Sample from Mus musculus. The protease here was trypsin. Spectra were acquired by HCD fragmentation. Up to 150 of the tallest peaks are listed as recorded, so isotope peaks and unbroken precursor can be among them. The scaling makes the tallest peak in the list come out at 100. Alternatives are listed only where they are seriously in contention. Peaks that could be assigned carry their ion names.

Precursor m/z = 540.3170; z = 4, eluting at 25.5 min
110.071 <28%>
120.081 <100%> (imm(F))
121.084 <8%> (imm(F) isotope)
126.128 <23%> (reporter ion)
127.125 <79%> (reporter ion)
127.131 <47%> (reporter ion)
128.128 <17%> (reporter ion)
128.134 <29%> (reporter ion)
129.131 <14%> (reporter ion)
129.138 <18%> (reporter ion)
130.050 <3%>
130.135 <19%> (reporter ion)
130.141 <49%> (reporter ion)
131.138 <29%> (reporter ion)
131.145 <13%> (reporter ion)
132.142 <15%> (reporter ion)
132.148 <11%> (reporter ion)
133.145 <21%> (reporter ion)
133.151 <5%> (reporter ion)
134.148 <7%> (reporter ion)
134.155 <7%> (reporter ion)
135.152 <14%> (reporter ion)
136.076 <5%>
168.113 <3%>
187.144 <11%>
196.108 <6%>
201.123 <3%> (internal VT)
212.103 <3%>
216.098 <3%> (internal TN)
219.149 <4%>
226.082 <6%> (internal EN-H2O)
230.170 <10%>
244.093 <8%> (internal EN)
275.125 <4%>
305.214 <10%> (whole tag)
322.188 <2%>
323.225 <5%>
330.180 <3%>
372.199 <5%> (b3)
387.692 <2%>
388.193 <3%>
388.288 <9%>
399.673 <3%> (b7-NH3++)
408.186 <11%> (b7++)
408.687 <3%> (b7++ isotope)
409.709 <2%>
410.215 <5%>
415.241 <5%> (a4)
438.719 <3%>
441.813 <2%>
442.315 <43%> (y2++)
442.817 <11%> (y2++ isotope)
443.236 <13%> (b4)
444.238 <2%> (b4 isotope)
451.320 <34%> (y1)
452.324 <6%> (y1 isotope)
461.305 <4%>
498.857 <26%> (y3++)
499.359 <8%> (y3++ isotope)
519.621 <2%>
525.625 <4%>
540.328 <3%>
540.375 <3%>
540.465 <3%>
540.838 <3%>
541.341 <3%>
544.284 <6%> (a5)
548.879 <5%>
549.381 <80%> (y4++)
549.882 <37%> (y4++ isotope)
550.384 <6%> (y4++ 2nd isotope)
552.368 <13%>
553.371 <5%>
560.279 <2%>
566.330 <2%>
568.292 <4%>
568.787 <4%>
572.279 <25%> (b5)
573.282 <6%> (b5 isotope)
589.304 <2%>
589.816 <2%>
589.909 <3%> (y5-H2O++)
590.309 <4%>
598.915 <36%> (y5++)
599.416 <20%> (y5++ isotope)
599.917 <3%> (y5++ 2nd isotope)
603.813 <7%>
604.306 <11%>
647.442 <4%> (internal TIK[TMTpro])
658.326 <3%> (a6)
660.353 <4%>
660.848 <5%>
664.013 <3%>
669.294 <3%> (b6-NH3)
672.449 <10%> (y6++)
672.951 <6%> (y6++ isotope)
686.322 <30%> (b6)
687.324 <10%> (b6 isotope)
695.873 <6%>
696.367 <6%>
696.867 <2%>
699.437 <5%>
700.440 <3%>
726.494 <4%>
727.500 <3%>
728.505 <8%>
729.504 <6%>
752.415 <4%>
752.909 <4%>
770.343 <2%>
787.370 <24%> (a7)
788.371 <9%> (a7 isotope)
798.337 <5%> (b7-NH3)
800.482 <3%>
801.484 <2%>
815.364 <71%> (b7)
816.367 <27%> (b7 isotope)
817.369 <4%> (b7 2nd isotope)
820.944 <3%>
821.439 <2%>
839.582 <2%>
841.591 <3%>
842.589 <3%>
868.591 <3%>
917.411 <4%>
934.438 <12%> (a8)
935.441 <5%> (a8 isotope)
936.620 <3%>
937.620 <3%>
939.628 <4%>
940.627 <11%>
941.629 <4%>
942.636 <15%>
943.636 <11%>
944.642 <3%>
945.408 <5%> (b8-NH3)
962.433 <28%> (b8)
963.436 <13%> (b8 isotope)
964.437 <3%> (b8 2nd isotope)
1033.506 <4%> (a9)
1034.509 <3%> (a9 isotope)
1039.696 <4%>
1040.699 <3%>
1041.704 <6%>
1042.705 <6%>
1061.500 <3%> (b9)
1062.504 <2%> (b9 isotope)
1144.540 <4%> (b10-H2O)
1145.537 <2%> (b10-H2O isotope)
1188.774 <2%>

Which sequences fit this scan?
* RTNAENEFVTIK[TMTpro]K[TMTpro] - confident

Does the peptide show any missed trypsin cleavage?
The peptide has 2, after R1 and K12.

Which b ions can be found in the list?
b3, b4, b5, b6, b7, b8 and b9.

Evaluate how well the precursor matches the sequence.
Calc. m/z 540.3174, error -0.6 ppm.

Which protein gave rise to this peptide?
Keratin, type II cytoskeletal 1 (Krt1, P04104), residues 285 to 297 (shared; other genes: 1).